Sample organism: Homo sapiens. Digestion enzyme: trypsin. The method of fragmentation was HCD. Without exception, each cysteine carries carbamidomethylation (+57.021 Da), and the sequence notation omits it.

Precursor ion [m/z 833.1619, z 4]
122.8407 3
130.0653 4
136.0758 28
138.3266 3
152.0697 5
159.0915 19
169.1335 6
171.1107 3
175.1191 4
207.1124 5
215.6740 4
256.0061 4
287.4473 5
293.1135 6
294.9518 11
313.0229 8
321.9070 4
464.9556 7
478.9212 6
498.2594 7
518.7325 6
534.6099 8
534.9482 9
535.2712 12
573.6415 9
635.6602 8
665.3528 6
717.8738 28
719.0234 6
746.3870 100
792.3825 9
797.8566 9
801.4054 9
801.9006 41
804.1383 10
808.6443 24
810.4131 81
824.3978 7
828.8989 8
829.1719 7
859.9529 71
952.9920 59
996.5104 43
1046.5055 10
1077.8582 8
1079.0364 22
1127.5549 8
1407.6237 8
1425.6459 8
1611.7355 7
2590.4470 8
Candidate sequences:
1) VPSENKDLYEYSWVQGPLHSNETDRLPR [0.90]
Mods: none
Formula: C147H221N41O48
Theoretical neutral mass: 3328.6113 Da
Bond coverage: 9 of 27
Protein match: Nicastrin (NCSTN, Q92542)
Measured neutral mass: 3328.618 Da
Residues whose order the peaks leave open: V1-Y9, P17-P27
Ions assigned: y1 175.1191; y12²⁺ 717.8738; y12³⁺ 478.9212; y13²⁺ 746.3870; y14²⁺ 810.4131; y15²⁺ 859.9529; y15³⁺ 573.6415; y16²⁺ 952.9920; y16³⁺ 635.6602; y17²⁺ 996.5104; y18³⁺ 719.0234; b9 1046.5055; b12 1425.6459; b13 1611.7355; y9-H2O²⁺ 535.2712; y14-H2O²⁺ 801.4054; y14-NH3²⁺ 801.9006; b12-H2O 1407.6237; b13-NH3²⁺ 797.8566; a2 169.1335; precursor-NH3⁴⁺ 828.8989; internal YE 293.1135; Imm-Y 136.0758; Imm-W 159.0915